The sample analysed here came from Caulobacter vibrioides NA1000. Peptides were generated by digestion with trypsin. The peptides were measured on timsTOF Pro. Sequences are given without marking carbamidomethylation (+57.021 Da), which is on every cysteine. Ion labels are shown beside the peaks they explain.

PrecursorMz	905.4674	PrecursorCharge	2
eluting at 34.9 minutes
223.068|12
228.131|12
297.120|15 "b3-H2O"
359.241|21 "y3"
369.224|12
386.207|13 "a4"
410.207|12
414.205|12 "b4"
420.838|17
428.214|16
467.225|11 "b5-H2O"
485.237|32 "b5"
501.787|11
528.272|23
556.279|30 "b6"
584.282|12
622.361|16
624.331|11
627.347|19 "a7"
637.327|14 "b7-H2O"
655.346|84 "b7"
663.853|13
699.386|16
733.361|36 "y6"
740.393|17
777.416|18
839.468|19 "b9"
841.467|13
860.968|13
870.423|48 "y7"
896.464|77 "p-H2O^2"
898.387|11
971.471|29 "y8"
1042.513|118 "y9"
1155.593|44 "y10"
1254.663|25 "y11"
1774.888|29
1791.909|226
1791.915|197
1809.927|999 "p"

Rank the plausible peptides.
EQGVAAVIATHNMELAR [99%]

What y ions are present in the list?
y3, y6, y7, y8, y9, y10 and y11.

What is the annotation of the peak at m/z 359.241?
At m/z 359.241 the ion is y3, which denotes the last 3 residues (LAR), charge 1+.